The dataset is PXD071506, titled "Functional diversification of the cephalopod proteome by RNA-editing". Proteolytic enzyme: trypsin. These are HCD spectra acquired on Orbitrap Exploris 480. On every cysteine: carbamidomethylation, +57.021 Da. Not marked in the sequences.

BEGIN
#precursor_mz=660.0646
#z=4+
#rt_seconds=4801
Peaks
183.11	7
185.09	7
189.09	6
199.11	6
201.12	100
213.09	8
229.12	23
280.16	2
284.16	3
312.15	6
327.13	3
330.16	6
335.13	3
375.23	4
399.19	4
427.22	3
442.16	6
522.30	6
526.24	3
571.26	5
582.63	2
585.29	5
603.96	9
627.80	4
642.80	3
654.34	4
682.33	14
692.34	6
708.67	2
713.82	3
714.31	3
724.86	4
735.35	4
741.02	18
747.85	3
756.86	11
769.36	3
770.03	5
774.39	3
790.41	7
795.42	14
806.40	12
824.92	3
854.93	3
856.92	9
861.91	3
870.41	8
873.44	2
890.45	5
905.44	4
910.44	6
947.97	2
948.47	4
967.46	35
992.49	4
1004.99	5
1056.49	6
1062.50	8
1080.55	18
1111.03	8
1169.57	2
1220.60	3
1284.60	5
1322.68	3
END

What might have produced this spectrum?
- DLTSPDNDAEKENKLGDICFSLR	near certain

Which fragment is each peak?
185.09 -> int SP, 189.09 -> int TS, 201.12 -> a2+, 213.09 -> int PD, 229.12 -> b2+, 312.15 -> b3-H2O+, 327.13 -> int PDN, 330.16 -> b3+, 375.23 -> y3+, 399.19 -> b4-H2O+, 442.16 -> int PDND, 522.30 -> y4+, 682.33 -> y5+, 708.67 -> y18+++, 741.02 -> y19+++, 770.03 -> y20+++, 790.41 -> y13++, 795.42 -> y6+, 854.93 -> y14++, 890.45 -> y15++, 910.44 -> y7+, 947.97 -> y16++, 948.47 -> y16++ M+1, 967.46 -> y8+, 1004.99 -> y17++, 1062.50 -> y18++, 1080.55 -> y9+, 1111.03 -> y19++, 1322.68 -> y11+
Another precursor seems to contribute: GNPTVEVDLWTDKGM[Oxidation]FR, 3+, precursor 660.99. Ions: 526.24 -> y4+, 654.34 -> y5+, 769.36 -> y6+, 870.41 -> y7+, 1056.49 -> y8+, 1169.57 -> y9+, 1284.60 -> y10+